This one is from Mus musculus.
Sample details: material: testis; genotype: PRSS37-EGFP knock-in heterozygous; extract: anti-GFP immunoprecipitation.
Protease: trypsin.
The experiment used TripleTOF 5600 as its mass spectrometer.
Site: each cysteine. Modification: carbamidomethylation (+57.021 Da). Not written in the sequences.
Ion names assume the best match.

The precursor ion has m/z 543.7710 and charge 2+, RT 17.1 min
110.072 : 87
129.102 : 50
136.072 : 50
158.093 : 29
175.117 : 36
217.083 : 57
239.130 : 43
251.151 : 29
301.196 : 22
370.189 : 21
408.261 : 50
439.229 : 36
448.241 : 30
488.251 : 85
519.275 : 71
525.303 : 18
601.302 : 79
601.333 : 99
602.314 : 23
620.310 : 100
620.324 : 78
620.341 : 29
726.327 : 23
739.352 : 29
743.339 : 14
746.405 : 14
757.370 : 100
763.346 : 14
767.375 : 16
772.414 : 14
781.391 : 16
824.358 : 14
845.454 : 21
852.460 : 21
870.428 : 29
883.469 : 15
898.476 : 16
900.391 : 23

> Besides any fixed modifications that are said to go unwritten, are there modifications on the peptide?
No, none to report.

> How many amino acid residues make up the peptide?
Number of residues: 9.

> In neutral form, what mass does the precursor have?
Take the m/z, subtract 1.00728, multiply what remains by 2, and you get 1085.527 Da.

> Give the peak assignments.
175.117: y1 +R; 448.241: y3 +CL; 519.275: y4 +A; 620.324: y5 +T; 757.370: y6 +H; 217.083: b2 +SE; 158.093: y1-NH3; 602.314: y5-H2O; 739.352: y6-H2O; 370.189: y6-H2O++; 852.460: y7-H2O; 110.072: imm(H)

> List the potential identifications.
SELHTACLR
Assignment confidence: near certain, 99%